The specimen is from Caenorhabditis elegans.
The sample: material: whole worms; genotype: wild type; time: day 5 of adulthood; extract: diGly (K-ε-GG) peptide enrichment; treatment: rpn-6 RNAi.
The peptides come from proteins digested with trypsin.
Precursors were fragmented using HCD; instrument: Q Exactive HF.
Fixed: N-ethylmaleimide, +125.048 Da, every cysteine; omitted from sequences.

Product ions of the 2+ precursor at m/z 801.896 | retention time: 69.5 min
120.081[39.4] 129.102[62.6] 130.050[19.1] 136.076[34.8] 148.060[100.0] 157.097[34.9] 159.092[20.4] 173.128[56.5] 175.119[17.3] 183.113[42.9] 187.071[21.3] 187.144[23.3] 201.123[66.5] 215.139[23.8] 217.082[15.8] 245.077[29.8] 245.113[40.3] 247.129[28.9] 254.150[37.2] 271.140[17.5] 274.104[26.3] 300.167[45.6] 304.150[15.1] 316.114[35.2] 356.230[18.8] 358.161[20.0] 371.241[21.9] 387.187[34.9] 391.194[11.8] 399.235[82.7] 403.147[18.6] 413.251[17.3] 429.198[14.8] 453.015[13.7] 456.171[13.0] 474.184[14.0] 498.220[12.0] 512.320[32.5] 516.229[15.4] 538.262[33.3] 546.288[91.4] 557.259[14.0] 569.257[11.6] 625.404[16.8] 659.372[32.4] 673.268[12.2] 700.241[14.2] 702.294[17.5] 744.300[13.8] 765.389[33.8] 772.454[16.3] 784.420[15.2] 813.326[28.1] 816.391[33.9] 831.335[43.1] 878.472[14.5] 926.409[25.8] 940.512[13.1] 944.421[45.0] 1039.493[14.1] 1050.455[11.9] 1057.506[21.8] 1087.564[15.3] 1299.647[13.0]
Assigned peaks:
- 148.060: y1 +E
- 247.129: y2 +V
- 304.150: y3 +G
- 546.288: y4 +K(gg)
- 659.372: y5 +L
- 772.454: y6 +L
- 1087.564: y9 +ADE
- 201.123: b2 +LS
- 387.187: b4 +AD
- 516.229: b5 +E
- 702.294: b7 +AD
- 831.335: b8 +E
- 944.421: b9 +L
- 1057.506: b10 +L
- 1299.647: b11 +K(gg)
- 130.050: y1-H2O
- 183.113: b2-H2O
- 254.150: b3-H2O
- 498.220: b5-H2O
- 569.257: b6-H2O
- 813.326: b8-H2O
- 926.409: b9-H2O
- 1039.493: b10-H2O
- 173.128: a2
- 129.102: internal-GV-CO
- 157.097: internal-GV
- 187.071: internal-AD
- 217.082: internal-DE-CO
- 245.077: internal-DE
- 274.104: internal-SAD
- 300.167: internal-K(gg)G
- 316.114: internal-ADE
- 356.230: internal-LK(gg)
- 358.161: internal-DEL
- 399.235: internal-K(gg)GV
- 403.147: internal-SADE
- 413.251: internal-LK(gg)G
- 429.198: internal-ADEL
- 512.320: internal-LK(gg)GV
Best match: LSADEADELLK(gg)GVE
Assignment confidence: very high, 99%
Modifications: a diglycine remnant of ubiquitin on K11; Intensity explained: 71%; Cleavages seen: 10 of 13; Precursor neutral mass: 1601.777 Da; Peptide ends: one end was not made by the enzyme; Order not fixed by the main ion series: L1-S2, A3-D4, A6-D7